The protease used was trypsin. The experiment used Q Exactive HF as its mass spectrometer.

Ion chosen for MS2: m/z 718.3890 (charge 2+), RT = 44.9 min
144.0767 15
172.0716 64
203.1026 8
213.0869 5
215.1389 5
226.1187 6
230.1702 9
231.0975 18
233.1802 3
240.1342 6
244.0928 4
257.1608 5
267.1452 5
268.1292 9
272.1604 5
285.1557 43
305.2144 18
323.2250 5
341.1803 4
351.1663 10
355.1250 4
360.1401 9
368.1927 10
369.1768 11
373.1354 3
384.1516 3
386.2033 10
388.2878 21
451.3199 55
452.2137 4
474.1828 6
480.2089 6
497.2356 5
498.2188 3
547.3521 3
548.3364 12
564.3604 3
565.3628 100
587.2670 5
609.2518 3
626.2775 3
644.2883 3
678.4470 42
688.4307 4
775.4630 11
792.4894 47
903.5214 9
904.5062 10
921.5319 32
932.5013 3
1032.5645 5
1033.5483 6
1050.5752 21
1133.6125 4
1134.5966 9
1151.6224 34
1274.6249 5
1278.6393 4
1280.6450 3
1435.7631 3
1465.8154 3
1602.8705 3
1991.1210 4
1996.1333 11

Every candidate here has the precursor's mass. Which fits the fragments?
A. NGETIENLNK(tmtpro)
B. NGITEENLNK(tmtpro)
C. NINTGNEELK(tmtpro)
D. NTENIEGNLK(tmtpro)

Option B: NGITEENLNK(tmtpro).

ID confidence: 99%
Fragment matches:
a2 144.0767
b2 172.0716
int(TE-CO) 203.1026
int(TE-H2O) 213.0869
int(IT) 215.1389
int(TE) 231.0975
int(EN) 244.0928
a3 257.1608
b3-H2O 267.1452
b3-NH3 268.1292
int(GIT) 272.1604
b3 285.1557
tag ion 305.2144
int(EEN-H2O) 355.1250
int(TEE) 360.1401
b4-H2O 368.1927
b4-NH3 369.1768
int(EEN) 373.1354
b4 386.2033
y1 451.3199
int(TEEN) 474.1828
b5-H2O 497.2356
b5-NH3 498.2188
y2-H2O 547.3521
y2-NH3 548.3364
y2 565.3628
b6-H2O 626.2775
b6 644.2883
y3 678.4470
y4-NH3 775.4630
y4 792.4894
y5-H2O 903.5214
y5-NH3 904.5062
y5 921.5319
y6-H2O 1032.5645
y6-NH3 1033.5483
y6 1050.5752
y7-H2O 1133.6125
y7-NH3 1134.5966
y7 1151.6224
parent 1435.7631